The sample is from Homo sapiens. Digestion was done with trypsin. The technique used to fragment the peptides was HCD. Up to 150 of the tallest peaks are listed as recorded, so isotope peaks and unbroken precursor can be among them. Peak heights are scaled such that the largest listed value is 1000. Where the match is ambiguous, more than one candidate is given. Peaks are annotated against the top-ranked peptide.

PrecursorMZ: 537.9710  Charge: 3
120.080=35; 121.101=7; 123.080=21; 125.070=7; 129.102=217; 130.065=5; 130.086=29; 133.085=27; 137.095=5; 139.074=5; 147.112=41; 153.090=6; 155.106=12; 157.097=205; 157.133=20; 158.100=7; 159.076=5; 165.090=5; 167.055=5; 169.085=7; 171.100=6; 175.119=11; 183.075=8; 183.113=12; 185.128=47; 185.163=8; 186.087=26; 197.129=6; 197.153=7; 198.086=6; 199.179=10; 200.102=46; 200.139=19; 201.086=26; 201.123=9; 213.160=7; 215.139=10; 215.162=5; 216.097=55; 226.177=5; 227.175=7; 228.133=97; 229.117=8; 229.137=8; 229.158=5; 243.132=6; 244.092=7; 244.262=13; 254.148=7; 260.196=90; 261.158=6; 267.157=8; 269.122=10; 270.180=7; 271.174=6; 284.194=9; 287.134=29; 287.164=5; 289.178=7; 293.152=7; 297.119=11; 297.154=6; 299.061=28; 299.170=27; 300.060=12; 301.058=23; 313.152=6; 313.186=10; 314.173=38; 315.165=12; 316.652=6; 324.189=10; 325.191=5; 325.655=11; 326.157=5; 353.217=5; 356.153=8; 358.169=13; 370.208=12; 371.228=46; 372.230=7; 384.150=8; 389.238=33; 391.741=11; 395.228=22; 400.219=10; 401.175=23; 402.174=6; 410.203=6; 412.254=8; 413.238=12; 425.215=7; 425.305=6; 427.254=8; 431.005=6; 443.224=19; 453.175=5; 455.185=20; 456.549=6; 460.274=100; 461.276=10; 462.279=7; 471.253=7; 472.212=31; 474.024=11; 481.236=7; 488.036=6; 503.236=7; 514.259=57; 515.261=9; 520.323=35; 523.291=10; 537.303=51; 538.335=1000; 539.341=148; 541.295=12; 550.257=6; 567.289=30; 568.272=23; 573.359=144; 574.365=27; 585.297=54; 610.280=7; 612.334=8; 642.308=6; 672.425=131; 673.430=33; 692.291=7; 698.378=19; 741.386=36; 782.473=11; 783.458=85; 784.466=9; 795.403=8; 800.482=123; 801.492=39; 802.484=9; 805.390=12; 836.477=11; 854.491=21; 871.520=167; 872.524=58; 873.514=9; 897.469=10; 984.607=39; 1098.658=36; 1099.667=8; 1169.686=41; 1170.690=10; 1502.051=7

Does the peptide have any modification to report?
Yes. Reportable: carbamylation on the N-terminus.

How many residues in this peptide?
Residue count: 15.

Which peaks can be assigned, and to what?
{"147.112": "y1 +K", "260.196": "y2 +L", "389.238": "y3 +E", "460.274": "y4 +A", "573.359": "y5 +L", "672.425": "y6 +V", "800.482": "y7 +Q", "871.520": "y8 +A", "984.607": "y9 +I", "1098.658": "y10 +N", "1169.686": "y11 +A", "157.097": "b1 +[Carbamyl]-L", "228.133": "b2 +A", "315.165": "b3 +S", "443.224": "b4 +Q", "514.259": "b5 +A", "741.386": "b7 +NI", "130.086": "y1-NH3", "371.228": "y3-H2O", "782.473": "y7-H2O", "783.458": "y7-NH3", "391.741": "y7-H2O²⁺", "854.491": "y8-NH3", "427.254": "y8-H2O²⁺", "297.154": "b3-H2O", "425.215": "b4-H2O", "795.403": "b8-NH3", "129.102": "a1", "200.139": "a2", "157.133": "internal-IA-CO", "159.076": "internal-AS", "183.075": "internal-AE-H2O", "185.128": "internal-IA", "185.163": "internal-VL-CO", "186.087": "internal-AN", "198.086": "internal-SQ-H2O", "200.102": "internal-QA", "201.086": "internal-AE", "213.160": "internal-VL", "215.139": "internal-EL-CO", "216.097": "internal-SQ", "243.132": "internal-EL", "269.122": "internal-ASQ-H2O", "284.194": "internal-VLA", "287.134": "internal-ASQ", "299.170": "internal-ANI", "313.186": "internal-IAQ", "358.169": "internal-ASQA", "370.208": "internal-ANIA", "401.175": "internal-SQAN", "412.254": "internal-IAQV", "413.238": "internal-VLAE", "158.100": "b1+i", "229.137": "b2+i", "372.230": "y3-H2O+i", "461.276": "y4+i", "462.279": "y4+2i", "515.261": "b5+i", "574.365": "y5+i", "673.430": "y6+i", "784.466": "y7-NH3+i", "801.492": "y7+i", "872.524": "y8+i", "1099.667": "y10+i", "1170.690": "y11+i"}

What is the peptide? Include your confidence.
[Carbamyl]-LASQANIAQVLAELK (prob. 0.99)

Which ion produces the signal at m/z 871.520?
That peak, m/z 871.520, is y8: the last 8 residues (AQVLAELK), charge 1+.

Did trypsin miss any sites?
Count: 0.

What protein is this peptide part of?
AP-1 complex subunit beta-1 (AP1B1, Q10567), residues 345 to 359; the same sequence is also encoded elsewhere (other genes: 1).